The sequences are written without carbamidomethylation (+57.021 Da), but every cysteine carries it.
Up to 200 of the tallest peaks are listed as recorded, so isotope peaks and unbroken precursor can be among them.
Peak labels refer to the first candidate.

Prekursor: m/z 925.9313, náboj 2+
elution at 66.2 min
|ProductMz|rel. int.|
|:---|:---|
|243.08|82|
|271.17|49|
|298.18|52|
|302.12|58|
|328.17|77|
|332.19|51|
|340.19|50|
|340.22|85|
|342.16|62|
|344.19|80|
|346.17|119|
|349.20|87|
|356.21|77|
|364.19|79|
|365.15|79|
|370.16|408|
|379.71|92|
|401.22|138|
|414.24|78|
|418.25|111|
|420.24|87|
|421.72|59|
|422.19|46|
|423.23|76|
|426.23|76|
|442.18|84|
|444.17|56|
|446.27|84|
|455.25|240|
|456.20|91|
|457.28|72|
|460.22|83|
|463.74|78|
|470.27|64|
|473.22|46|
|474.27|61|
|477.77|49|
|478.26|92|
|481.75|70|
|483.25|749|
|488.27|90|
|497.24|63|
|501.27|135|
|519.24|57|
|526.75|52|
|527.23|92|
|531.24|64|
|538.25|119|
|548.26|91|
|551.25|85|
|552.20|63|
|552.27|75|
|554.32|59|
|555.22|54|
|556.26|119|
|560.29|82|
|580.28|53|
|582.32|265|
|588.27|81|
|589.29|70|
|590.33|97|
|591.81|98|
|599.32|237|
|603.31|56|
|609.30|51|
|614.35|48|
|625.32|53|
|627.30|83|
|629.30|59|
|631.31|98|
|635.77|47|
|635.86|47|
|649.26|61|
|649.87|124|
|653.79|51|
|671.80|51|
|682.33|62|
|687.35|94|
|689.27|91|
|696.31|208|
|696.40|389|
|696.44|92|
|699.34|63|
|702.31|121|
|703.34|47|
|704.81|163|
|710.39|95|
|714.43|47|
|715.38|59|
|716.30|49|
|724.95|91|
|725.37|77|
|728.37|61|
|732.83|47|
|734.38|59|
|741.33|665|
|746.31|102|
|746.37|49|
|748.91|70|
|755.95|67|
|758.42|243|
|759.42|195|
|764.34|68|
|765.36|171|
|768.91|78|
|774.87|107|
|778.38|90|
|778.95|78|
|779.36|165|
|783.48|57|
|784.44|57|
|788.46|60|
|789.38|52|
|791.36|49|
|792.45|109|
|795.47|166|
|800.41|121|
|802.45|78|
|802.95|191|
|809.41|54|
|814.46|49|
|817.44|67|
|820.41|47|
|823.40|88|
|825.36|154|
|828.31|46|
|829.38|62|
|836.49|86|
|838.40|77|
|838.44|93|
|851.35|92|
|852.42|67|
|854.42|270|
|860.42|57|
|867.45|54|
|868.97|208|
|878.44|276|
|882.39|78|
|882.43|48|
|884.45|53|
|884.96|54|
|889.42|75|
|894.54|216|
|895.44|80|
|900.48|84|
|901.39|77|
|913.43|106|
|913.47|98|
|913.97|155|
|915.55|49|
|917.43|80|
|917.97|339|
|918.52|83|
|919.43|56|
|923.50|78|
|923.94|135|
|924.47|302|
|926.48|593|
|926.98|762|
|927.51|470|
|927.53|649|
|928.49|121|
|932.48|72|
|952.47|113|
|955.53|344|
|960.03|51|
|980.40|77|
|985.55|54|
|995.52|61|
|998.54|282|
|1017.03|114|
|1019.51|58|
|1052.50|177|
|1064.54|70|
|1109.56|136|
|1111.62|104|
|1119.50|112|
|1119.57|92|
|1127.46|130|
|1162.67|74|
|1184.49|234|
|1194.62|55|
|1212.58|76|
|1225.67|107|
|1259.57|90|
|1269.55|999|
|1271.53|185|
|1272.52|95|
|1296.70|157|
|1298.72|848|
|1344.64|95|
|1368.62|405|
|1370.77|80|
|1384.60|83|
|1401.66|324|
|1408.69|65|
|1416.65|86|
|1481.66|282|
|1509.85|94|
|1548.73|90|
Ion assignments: y3 +FEK at 423.23 | y4 +E at 552.27 | y6 +GS at 696.31 | y7 +E at 825.36 | y9²⁺ +DL at 527.23 | y11 +SE at 1269.55 | y12 +V at 1368.62 | b3 +[Delta:H(2)C(2)]-IDD at 370.16 | b4 +L at 483.25 | b5 +V at 582.32 | b8 +SED at 913.43 | b11 +LEG at 1212.58 | a4 at 455.25 | a5 at 554.32 | parent-NH3²⁺ at 917.43
Possible peptides:
* [Delta:H(2)C(2)]-IDDLVSEDLEGSEFEK: tentative

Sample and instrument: In terms of species, the sample is from Arabidopsis thaliana. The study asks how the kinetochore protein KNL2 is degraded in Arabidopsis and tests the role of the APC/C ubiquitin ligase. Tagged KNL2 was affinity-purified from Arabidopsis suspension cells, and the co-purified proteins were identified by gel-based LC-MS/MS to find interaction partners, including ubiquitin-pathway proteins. Experimental condition: extract: IgG bead affinity purification, in-gel tryptic digest. For digestion, trypsin was used. MS/MS acquired on maXis.